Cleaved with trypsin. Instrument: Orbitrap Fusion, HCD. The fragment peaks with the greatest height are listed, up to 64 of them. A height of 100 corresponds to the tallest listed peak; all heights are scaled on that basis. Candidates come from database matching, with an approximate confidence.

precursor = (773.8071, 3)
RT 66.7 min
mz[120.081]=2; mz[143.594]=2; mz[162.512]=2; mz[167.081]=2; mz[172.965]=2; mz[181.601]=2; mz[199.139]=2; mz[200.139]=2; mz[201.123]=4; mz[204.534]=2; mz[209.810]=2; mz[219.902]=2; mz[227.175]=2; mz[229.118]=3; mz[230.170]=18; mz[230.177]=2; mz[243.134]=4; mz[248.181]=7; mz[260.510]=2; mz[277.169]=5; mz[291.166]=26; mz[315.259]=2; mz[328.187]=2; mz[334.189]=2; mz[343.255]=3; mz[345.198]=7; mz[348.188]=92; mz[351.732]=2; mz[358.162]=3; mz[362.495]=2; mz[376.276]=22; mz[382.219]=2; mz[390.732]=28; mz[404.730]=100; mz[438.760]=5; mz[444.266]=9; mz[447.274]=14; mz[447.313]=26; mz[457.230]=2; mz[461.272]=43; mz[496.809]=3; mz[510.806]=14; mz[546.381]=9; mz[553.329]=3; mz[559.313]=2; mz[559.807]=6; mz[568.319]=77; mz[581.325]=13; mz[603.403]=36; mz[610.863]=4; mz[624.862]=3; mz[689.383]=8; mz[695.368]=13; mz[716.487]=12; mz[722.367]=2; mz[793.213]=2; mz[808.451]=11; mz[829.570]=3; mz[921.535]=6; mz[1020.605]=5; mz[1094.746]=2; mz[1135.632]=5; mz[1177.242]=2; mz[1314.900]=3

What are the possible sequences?
(tmt)-DVHNLLVDLELLLGVAK(tmt), probability 0.99

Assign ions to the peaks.
201.123 [int. DL-CO]; 227.175 [int. LL]; 229.118 [int. DL]; 230.170 [cleaved tag]; 243.134 [int. LE]; 291.166 [b3^2+]; 328.187 [int. LVD]; 345.198 [b1]; 348.188 [b4^2+]; 358.162 [int. DLE]; 376.276 [y1]; 404.730 [b5^2+]; 444.266 [b2]; 447.313 [y2]; 457.230 [int. VDLE]; 461.272 [b6^2+]; 510.806 [b7^2+]; 546.381 [y3]; 553.329 [a3]; 559.313 [b8-H2O^2+]; 559.807 [b8-NH3^2+]; 568.319 [b8^2+]; 581.325 [b3]; 603.403 [y4]; 624.862 [b9^2+]; 689.383 [b10^2+]; 695.368 [b4]; 716.487 [y5]; 808.451 [b5]; 829.570 [y6]; 921.535 [b6]; 1020.605 [b7]; 1135.632 [b8]

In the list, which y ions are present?
y1, y2, y3, y4, y5 and y6.

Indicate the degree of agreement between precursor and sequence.
m/z calculated: 773.8066. Resulting error: +0.7 ppm.